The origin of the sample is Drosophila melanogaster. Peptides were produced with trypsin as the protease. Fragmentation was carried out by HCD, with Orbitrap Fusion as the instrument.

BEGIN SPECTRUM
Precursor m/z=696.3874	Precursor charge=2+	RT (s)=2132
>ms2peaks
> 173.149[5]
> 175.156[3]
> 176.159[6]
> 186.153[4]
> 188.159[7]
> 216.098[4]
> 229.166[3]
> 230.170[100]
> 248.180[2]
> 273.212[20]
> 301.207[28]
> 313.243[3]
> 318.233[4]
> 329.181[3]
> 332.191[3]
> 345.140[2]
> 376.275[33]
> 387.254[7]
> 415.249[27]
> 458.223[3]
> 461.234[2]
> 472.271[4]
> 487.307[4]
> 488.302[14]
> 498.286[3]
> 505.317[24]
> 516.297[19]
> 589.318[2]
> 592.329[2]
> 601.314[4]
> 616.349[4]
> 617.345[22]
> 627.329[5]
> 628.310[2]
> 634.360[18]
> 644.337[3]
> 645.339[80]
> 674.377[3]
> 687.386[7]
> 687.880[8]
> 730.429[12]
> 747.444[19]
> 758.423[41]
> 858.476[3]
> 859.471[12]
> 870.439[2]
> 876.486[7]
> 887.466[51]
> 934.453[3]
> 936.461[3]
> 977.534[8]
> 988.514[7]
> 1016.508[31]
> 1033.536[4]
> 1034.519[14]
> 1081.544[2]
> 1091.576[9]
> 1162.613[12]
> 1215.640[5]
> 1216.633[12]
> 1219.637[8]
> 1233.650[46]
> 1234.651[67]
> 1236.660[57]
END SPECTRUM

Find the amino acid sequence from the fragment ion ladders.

The neutral mass calculated from the precursor m/z 696.3874 and charge 2+ is 1390.760 Da.

In the y series, reading runs from the C-terminus and begins at water plus a proton (19.018):
y1 376.275: +357.257 = K(+229.16)
y2 505.317: +129.042 = E
y3 634.360: +129.043 = E
y4 747.444: +113.084 = L/I
y5 876.486: +129.042 = E
y6 977.534: +101.048 = T
y7 1091.576: +114.042 = N
MH+ minus the last y ion: 300.19 = A with the terminal +229.16

In the b series, reading runs from the N-terminus and begins at a proton (1.007):
b1 301.207: +300.200 = A with the terminal +229.16
b2 415.249: +114.042 = N
b3 516.297: +101.048 = T
b4 645.339: +129.042 = E
b5 758.423: +113.084 = L/I
b6 887.466: +129.043 = E
b7 1016.508: +129.042 = E
End of the b ladder to MH+ - H2O: 357.25 = K(+229.16)

matched_peptide = (+229.16)-ANTELEEK(+229.16); calculated_mass = 1390.771 Da. The ladders do not distinguish L from I.

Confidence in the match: probable, 90%
Labelled peaks:
216.098: int(NT)
230.170: tag ion
273.212: a1+
301.207: b1+
345.140: int(NTE)
376.275: y1+
387.254: a2+
415.249: b2+
458.223: int(NTEL)
487.307: y2-H2O+
488.302: a3+
498.286: b3-H2O+
505.317: y2+
516.297: b3+
616.349: y3-H2O+
617.345: a4+
627.329: b4-H2O+
628.310: b4-NH3+
634.360: y3+
645.339: b4+
687.386: parent-H2O++
687.880: parent-NH3++
730.429: a5+
747.444: y4+
758.423: b5+
858.476: y5-H2O+
859.471: a6+
870.439: b6-NH3+
876.486: y5+
887.466: b6+
977.534: y6+
988.514: a7+
1016.508: b7+
1091.576: y7+